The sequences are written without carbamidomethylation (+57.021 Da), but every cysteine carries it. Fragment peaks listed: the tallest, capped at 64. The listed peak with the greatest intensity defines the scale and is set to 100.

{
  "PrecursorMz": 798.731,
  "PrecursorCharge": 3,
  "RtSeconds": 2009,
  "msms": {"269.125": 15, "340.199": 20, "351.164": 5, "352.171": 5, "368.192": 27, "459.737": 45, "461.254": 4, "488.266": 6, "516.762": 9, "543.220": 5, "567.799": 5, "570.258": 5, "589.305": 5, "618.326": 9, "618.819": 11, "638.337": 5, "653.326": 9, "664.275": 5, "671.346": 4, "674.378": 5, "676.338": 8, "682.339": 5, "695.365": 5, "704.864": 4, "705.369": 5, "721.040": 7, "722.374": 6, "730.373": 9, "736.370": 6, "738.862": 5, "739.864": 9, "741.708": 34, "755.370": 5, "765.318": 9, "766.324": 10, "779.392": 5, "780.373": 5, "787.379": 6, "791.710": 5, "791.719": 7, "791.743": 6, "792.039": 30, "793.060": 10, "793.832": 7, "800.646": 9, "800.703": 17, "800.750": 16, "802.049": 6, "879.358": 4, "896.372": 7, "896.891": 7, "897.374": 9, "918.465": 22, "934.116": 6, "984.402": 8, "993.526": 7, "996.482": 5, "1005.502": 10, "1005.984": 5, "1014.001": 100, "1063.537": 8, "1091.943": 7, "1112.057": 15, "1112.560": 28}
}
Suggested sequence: GNPVPNVAHFDLTNPM[+15.9949]ASQQLK
Confidence in the match: 90%
Lower-ranked matches: none close
Chemical formula: C104H164N30O33S | Calculated monoisotopic mass: 2393.1798 Da | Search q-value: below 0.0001 | Neutral mass: 2393.171 Da | Order not shown by the fragments: G1-N2, P5-T13, A17-K22
Annotated peaks: [(674.378, "y6"), (918.465, "y8 +PM[+15.9949]"), (459.737, "y8 2+"), (516.762, "y9 2+ +N"), (1014.001, "y18 2+"), (1063.537, "y19 2+ +V"), (1112.057, "y20 2+ +P"), (741.708, "y20 3+"), (269.125, "b3 +GNP"), (368.192, "b4 +V"), (738.862, "b14 2+"), (787.379, "b15 2+ +P"), (1005.502, "y18-NH3 2+"), (351.164, "b4-NH3"), (340.199, "a4"), (793.060, "parent-NH3 3+"), (1112.560, "y20 2+ 13C")]

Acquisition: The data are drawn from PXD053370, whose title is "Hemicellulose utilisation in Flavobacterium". Sample species: Flavobacterium sp. F52. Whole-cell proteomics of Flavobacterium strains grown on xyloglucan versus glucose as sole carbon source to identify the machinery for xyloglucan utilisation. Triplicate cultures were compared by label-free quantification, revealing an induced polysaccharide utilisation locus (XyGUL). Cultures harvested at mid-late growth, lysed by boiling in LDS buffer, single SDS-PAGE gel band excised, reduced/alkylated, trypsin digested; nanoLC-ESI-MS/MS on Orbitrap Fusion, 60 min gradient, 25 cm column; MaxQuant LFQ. Recorded for this sample: strain: DSM2064 (UW101); material: whole cells; medium: minimal A medium with glucose. Protease: trypsin. Acquisition was done on Orbitrap Fusion.